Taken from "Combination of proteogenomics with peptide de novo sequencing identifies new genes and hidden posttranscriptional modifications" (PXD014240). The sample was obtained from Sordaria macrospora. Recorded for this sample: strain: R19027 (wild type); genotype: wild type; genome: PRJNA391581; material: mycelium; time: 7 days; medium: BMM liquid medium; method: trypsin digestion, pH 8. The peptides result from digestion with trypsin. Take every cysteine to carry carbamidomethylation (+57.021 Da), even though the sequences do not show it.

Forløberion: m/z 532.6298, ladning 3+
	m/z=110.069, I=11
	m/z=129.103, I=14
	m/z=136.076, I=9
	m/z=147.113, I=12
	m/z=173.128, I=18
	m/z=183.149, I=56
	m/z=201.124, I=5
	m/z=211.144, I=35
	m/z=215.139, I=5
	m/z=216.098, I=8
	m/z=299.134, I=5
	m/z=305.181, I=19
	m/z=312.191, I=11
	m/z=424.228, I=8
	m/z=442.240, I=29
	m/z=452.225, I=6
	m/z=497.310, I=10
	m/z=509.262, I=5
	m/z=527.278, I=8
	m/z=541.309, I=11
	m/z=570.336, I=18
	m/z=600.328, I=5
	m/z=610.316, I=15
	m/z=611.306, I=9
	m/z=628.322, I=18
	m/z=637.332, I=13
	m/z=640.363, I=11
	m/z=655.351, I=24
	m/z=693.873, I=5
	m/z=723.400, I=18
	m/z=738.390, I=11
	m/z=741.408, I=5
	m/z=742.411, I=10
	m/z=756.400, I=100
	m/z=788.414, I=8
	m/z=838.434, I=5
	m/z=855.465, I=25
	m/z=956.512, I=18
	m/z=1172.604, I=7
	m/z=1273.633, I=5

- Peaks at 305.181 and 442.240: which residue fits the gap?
  The distance between the peaks is 137.059, which fits the residue mass of histidine (H), 137.059.

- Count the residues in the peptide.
  Its length is 15 residues.

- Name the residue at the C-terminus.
  Lysine [K].

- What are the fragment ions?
  * 110.07 = imm H
* 129.10 = y1-H2O
* 147.11 = y1
* 173.13 = int TV-CO
* 183.15 = a2
* 201.12 = int TV
* 211.14 = b2
* 215.14 = int IT
* 216.10 = int SQ
* 305.18 = y3
* 312.19 = int PIT
* 424.23 = y4-H2O
* 442.24 = y4
* 452.23 = int TNVH
* 527.28 = int PITSQ
* 541.31 = y5
* 628.32 = y12-NH3++
* 637.33 = y6-H2O
* 640.36 = b6
* 655.35 = y6
* 723.40 = b7-H2O
* 738.39 = y7-H2O
* 741.41 = b7
* 756.40 = y7
* 838.43 = y8-NH3
* 855.47 = y8
* 956.51 = y9

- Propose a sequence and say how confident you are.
  LPITSQTVTNVHGTK
Probability correct: 99%

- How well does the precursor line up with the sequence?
  We calculate m/z 532.6299, so the error is -0.2 ppm.

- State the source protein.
  Histone deacetylase domain-containing protein (SMACR_07369, A0A8S8ZS87), residues 326 to 340.